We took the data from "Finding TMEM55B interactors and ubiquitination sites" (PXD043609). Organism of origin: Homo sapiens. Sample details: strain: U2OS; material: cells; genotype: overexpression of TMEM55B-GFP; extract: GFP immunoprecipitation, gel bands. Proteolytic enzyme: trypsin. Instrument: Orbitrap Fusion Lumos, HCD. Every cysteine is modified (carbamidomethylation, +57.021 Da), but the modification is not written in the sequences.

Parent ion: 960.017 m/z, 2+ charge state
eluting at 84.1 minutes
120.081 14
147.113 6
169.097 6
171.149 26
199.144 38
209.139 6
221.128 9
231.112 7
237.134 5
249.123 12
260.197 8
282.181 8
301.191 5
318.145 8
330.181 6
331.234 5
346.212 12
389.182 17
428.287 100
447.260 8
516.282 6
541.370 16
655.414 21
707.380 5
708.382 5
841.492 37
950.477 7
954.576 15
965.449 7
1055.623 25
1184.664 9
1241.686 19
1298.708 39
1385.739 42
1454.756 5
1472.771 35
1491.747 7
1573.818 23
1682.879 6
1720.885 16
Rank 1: VVFTSSGGETLWNLPAIK
Assignment confidence: very high, 99%
Modified residues: none
Molecular formula: C89H139N21O26
Backbone bonds with an ion: 16 of 17
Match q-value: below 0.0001
Protein: Protein dispatched homolog 1 (DISP1, Q96F81)
Position in protein: 303-320
Measured neutral mass: 1918.019 Da
Matched peaks:
* 120.08 = F immonium
* 147.11 = y1
* 169.10 = internal PA
* 171.15 = a2
* 199.14 = b2
* 221.13 = internal FT-CO
* 231.11 = internal FT-H2O
* 249.12 = internal FT
* 260.20 = y2
* 282.18 = internal LPA
* 331.23 = y3
* 346.21 = b3
* 428.29 = y4
* 447.26 = b4
* 516.28 = b5-H2O
* 541.37 = y5
* 655.41 = y6
* 841.49 = y7
* 954.58 = y8
* 965.45 = b10
* 1055.62 = y9
* 1184.66 = y10
* 1241.69 = y11
* 1298.71 = y12
* 1385.74 = y13
* 1454.76 = y14-H2O
* 1472.77 = y14
* 1491.75 = b14
* 1573.82 = y15
* 1720.89 = y16